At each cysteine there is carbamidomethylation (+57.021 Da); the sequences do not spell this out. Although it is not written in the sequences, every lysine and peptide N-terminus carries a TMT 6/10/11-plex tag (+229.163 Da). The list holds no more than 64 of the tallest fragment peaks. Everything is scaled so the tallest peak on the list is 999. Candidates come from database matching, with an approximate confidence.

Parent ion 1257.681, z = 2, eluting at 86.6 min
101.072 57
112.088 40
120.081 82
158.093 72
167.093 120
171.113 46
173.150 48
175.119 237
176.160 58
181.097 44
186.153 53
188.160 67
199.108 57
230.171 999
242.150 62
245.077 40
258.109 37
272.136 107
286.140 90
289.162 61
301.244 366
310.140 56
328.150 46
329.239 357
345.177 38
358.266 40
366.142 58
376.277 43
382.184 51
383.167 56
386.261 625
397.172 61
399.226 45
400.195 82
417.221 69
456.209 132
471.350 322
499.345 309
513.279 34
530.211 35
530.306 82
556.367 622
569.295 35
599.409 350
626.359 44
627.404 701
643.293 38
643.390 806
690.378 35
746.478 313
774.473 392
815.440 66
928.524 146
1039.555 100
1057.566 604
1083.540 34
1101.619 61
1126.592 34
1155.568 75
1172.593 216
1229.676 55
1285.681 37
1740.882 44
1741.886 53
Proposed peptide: VGIGAFPTEQIN[+0.9840]EIGDLLQNR - 99%
Modifications: deamidation on N12 | Elemental formula: C108[13C]4H181N28[15N]O36 | Monoisotopic mass: 2513.3329 Da | Intensity explained: 92% | Bonds covered: 17 of 20 | Species: Mus musculus | Stretches of unproven order: P7-E9, G15-D16
Identified fragments: 230.171: whole tag; 643.390: y5+; 627.404: b5+; 386.261: b2+; 556.367: b4+; 1057.566: y9+; 774.473: b6+; 301.244: a1+; 329.239: b1+; 599.409: a5+; 471.350: a3+; 746.478: a6+; 499.345: b3+; 175.119: y1+; 1172.593: y10+; 928.524: y8+; 456.209: int PTEQ; 272.136: y2-NH3+; 1039.555: y9-H2O+; 286.140: int IGD; 120.081: imm. F; 400.195: y3-NH3+; 530.306: y4+; 1155.568: y10-NH3+; 158.093: y1-NH3+; 417.221: y3+; 815.440: y7+; 242.150: int QI; 1101.619: b9+; 289.162: y2+; 199.108: int PT; 101.072: imm. Q; 310.140: int PTE-H2O; 1229.676: b10+; 1741.886: y15+ isotope; 328.150: int PTE; 171.113: int GI; 399.226: int IGDL; 181.097: int PT-H2O; 1740.882: y15+; 626.359: y5-NH3+; 358.266: a2+; 112.088: imm. R-NH3; 245.077: int N[+0.9840]E; 258.109: int EQ; 1285.681: y11+; 569.295: int PTEQI; 513.279: y4-NH3+

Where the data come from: Material from Mus musculus was analysed. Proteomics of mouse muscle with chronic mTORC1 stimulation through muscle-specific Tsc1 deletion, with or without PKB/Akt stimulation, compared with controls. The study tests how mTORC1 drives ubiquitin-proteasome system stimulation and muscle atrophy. Recorded for this sample: material: skeletal muscle. The protease here was trypsin. The instrument used was Q Exactive HF.